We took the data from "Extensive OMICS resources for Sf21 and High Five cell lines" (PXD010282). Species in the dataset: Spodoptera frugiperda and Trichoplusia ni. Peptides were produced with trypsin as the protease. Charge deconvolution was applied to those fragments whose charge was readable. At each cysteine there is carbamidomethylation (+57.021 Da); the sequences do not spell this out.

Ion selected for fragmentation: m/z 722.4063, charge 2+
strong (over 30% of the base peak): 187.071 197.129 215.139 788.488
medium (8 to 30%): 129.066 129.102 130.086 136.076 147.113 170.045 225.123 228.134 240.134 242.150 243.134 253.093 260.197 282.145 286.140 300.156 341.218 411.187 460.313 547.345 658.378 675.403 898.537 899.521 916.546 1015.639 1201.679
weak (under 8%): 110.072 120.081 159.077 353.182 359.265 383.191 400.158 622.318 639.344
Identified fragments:
| m/z | ion |
|---|---|
| 147.11 | y1 |
| 260.20 | y2 |
| 359.27 | y3 |
| 460.31 | y4 |
| 547.35 | y5 |
| 675.40 | y6 |
| 788.49 | y7 |
| 916.55 | y8 |
| 1201.68 | y11 |
| 243.13 | b2 |
| 300.16 | b3 |
| 129.10 | y1-H2O |
| 130.09 | y1-NH3 |
| 658.38 | y6-NH3 |
| 898.54 | y8-H2O |
| 899.52 | y8-NH3 |
| 225.12 | b2-H2O |
| 282.15 | b3-H2O |
| 411.19 | b4-H2O |
| 215.14 | a2 |
| 159.08 | internal GE-CO |
| 187.07 | internal GE |
| 228.13 | internal VQ |
| 242.15 | internal QL |
| 286.14 | internal GEV |
| 341.22 | internal VQL |
Putative peptide: EIGEVQLQSTVLK
Match confidence: 99%
Other candidates: none
Modified residues: none
Molecular formula: C63H110N16O22
Calculated mass: 1442.7981 Da
Precursor mass error: -0.0 ppm
Share of listed intensity explained: 78%
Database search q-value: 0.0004
Precursor neutral mass: 1442.798 Da
Residues whose order the peaks leave open: E1-I2, E4-V5